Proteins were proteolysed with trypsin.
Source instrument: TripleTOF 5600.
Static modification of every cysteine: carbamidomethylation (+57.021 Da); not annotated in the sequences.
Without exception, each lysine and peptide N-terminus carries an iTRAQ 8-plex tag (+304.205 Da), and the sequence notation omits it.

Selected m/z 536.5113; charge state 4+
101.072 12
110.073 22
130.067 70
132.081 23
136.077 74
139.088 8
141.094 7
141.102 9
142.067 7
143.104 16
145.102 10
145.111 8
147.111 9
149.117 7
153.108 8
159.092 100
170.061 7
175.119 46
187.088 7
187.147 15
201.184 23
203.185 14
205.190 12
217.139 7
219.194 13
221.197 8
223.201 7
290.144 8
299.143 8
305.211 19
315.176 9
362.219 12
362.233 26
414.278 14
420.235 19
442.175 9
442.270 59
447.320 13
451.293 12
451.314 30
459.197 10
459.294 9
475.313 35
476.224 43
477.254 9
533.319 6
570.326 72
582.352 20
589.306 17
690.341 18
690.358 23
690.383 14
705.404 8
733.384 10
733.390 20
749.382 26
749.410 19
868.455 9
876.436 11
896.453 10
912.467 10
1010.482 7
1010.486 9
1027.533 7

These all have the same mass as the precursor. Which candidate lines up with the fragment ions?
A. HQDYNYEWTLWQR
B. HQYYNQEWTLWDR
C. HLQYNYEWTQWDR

Best fit: B

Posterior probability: 0.99
Fragment ions: 110.073 imm(H); 136.077 imm(Y); 159.092 imm(W); 175.119 y1+; 290.144 y2+; 305.211 tag ion; 414.278 a1+; 442.270 b1+; 459.197 y3-NH3+; 476.224 y3+; 570.326 b2+; 589.306 y4+; 690.358 y5+; 705.404 a3+; 733.390 b3+; 868.455 a4+; 876.436 y6+; 896.453 b4+; 1010.486 b5+